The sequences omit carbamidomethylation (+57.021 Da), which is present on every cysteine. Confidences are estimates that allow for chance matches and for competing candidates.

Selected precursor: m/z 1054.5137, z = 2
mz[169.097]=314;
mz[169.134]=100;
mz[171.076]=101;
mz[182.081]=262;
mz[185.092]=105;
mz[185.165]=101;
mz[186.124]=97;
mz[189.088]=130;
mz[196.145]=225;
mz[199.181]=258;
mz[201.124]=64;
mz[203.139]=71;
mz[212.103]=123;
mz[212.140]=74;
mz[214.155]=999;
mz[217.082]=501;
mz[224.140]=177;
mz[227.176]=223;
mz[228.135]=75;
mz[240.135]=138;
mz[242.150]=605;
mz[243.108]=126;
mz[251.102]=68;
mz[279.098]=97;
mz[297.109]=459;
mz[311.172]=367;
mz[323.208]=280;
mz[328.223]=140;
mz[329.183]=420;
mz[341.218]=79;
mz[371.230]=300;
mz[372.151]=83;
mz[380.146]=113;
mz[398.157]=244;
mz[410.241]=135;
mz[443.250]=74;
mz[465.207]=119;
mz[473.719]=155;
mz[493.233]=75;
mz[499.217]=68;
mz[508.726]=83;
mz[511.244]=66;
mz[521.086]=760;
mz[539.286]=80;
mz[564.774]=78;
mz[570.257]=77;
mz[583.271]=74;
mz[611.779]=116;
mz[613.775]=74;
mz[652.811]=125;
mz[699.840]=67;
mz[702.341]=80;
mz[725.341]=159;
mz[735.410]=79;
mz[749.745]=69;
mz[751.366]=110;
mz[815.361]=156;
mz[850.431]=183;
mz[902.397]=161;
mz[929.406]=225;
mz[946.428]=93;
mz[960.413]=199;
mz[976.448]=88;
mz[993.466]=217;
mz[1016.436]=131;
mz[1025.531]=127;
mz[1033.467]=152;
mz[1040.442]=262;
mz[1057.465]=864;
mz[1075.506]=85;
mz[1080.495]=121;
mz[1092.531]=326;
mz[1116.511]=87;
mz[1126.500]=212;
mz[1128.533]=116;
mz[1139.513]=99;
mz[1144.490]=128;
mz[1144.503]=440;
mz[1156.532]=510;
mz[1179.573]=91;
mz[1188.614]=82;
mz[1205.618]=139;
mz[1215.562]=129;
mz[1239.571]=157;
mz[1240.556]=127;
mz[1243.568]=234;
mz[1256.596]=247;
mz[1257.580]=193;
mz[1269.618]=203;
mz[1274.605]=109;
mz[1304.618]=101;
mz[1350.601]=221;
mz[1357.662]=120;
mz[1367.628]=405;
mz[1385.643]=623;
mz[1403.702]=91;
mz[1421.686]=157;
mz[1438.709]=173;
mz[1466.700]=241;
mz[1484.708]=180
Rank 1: QISPPKTDM[+15.9949]ENQVIITDY, 98%
Mods: oxidation on M9
Calculated mass: 2107.0143 Da
Matched intensity: 36%
Bonds covered: 9 of 17
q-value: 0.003
Protein match: T-complex protein 1 subunit delta (cct-4, P47208)
Organism: Caenorhabditis elegans
Observed mass: 2107.013 Da
Stretches of unproven order: Q1-I2, P4-N11
Identified fragments: a2 (214.155), b12 (1385.643), b2 (242.150), y2 (297.109), b3 (329.183), b12-H2O (1367.628), b3-H2O (311.172), internal PPK (323.208), y1 (182.081), y3 (398.157), b13-H2O (1466.700), b11 (1257.580), b8-NH3 (850.431), b13 (1484.708), b2-H2O (224.140), b11-H2O (1239.571), internal IIT (328.223), internal SPPK (410.241), b11-NH3 (1240.556), y3-H2O (380.146), y2-H2O (279.098), internal ENQ (372.151), internal PPKTD (539.286), b7-NH3 (735.410), internal QVI (341.218), y4-H2O (493.233), internal IITD (443.250), y4 (511.244)

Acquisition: The sample was obtained from Caenorhabditis elegans. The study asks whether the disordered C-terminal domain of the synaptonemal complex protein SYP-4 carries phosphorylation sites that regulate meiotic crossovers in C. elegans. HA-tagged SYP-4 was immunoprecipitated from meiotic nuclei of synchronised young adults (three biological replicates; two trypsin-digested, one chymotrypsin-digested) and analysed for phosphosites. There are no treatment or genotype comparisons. Digestion: chymotrypsin.